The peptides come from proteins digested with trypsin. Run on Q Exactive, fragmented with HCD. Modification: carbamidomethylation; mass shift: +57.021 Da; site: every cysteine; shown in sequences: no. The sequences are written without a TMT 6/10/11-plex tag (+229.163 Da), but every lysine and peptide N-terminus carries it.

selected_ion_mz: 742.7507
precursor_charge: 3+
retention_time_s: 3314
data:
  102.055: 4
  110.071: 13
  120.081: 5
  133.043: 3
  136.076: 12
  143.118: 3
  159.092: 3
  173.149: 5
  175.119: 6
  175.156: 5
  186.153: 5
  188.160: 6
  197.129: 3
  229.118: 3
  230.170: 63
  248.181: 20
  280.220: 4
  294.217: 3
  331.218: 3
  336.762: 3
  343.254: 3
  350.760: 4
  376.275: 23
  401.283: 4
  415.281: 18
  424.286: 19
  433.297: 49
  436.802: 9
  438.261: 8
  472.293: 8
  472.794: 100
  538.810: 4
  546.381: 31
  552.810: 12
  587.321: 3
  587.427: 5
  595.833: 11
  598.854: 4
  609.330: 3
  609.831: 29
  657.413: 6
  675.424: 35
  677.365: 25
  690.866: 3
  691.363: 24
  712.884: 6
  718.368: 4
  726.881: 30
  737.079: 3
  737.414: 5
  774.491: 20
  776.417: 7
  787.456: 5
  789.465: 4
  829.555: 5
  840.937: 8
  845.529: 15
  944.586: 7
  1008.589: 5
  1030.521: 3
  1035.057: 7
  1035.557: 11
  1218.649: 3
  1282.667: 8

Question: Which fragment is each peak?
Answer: b4++ = 472.794, tag ion = 230.170, y2+ = 433.297, y4+ = 675.424, y3+ = 546.381, b8++ = 726.881, b6++ = 609.831, b7++ = 691.363, y1+ = 376.275, y5+ = 774.491, b3++ = 415.281, y6+ = 845.529, immonium Y = 136.076, b5++ = 552.810, y9+ = 1282.667, b10++ = 840.937, b9++ = 776.417, b4+ = 944.586, y4-H2O+ = 657.413, y7+ = 1008.589, b1+ = 587.427, parent-NH3+++ 13C = 737.414, b3+ = 829.555, immonium E = 102.055, b2++ = 350.760, b8-NH3++ = 718.368, immonium C(cam) = 133.043, b1++ = 294.217, int VE = 229.118, parent-NH3+++ = 737.079, b6+ = 1218.649

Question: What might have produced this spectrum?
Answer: KLEN(+0.98)CNYAVELGK
Chance of being right: 0.99

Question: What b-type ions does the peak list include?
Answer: b1, b2, b3, b4, b5, b6, b7, b8, b9 and b10.

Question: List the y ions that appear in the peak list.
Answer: y1, y2, y3, y4, y5, y6, y7 and y9.

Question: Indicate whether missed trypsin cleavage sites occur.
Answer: 1 missed, following K1.